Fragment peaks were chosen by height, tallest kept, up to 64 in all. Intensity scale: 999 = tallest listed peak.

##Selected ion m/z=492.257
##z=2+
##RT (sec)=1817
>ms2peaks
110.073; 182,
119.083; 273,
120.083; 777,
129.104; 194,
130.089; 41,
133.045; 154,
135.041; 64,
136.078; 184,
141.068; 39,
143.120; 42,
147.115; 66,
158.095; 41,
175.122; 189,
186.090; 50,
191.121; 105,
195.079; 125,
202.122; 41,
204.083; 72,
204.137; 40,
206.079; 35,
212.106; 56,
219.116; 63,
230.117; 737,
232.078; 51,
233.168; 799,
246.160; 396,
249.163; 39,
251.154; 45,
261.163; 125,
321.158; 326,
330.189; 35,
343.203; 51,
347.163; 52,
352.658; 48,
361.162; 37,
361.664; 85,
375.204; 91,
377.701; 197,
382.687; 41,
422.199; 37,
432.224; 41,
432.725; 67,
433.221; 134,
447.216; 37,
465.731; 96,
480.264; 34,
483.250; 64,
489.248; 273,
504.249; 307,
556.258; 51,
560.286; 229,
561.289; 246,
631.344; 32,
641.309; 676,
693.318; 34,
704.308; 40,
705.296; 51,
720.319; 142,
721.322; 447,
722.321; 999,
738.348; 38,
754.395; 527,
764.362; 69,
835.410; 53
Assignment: TQIHEEAR (99%)
Calculated mass: 982.4832 Da | Share of listed intensity explained: 44% | Bonds covered: 6 of 7 | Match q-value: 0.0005 | From protein: DEAD-box ATP-dependent RNA helicase CshB (cshB, A0A1D2K914) | Location: 88-95 | Precursor neutral mass: 982.499 Da | Stretches of unproven order: T1-Q2
Peak assignments:
* 110.073 = imm H
* 158.095 = y1-NH3
* 175.122 = y1
* 202.122 = a2
* 212.106 = b2-H2O
* 230.117 = b2
* 246.160 = y2
* 251.154 = int IH
* 321.158 = y5++
* 343.203 = b3
* 361.162 = b6-NH3++
* 375.204 = y3
* 377.701 = y6++
* 432.725 = y7-H2O++
* 433.221 = y7-NH3++
* 480.264 = b4
* 483.250 = precursor-H2O++
* 504.249 = y4
* 641.309 = y5
* 721.322 = b6-NH3
* 738.348 = b6
* 754.395 = y6

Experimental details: Recorded for this sample: material: bacterial cells; medium: meat simulation medium; time: exponential growth phase. The proteins underwent trypsin digestion. Spectra from Q Exactive HF-X, fragmentation method HCD.